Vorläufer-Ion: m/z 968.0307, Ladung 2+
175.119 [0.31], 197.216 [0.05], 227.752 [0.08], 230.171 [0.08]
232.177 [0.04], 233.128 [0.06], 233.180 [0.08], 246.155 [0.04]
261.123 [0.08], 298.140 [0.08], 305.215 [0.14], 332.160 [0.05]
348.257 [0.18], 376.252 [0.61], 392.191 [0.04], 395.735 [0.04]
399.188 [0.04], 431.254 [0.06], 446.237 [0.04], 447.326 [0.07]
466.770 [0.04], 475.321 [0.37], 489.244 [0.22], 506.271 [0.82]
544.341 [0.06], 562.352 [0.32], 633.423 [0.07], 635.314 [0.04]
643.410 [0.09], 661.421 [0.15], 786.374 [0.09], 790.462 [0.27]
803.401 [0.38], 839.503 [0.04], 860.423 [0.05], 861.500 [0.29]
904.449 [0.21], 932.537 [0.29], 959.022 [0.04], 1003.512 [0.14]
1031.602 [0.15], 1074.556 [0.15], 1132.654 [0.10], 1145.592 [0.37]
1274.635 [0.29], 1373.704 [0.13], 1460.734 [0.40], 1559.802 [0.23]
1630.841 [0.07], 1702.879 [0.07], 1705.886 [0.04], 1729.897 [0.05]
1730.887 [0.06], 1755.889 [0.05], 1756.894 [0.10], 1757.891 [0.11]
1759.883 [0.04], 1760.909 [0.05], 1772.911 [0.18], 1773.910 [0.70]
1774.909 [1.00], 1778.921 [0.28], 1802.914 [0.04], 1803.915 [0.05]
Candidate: [TMTpro]-AVSVEAAVTPAEPYAR
Probability correct: 99%
Mods: a TMTpro tag on the N-terminus; Formula: C80[13C]7H140N20[15N]2O27; Calculated monoisotopic mass: 1934.0434 Da; Intensity explained: 68%; Backbone bonds with an ion: 13 of 15; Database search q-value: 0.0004; Observed mass: 1934.047 Da
Assigned peaks: 175.119 y1, 233.128 int PY-28, 246.155 y2, 261.123 int PY, 298.140 int PAE, 305.215 intact tag, 332.160 int PYA, 348.257 a1, 376.252 b1, 392.191 y3-17, 399.188 int TPAE, 447.326 a2, 475.321 b2, 489.244 y4-17, 506.271 y4, 544.341 b3-18, 562.352 b3, 633.423 a4, 635.314 y5, 643.410 b4-18, 661.421 b4, 786.374 y7-17, 790.462 b5, 803.401 y7, 861.500 b6, 904.449 y8, 932.537 b7, 959.022 prec-18^2, 1003.512 y9, 1031.602 b8, 1074.556 y10, 1132.654 b9, 1145.592 y11, 1274.635 y12, 1373.704 y13, 1460.734 y14, 1559.802 y15

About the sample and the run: The sample derives from Homo sapiens. Conditions of this sample: material: cells. The protein sample was treated with trypsin for digestion. Fragmentation was done with HCD.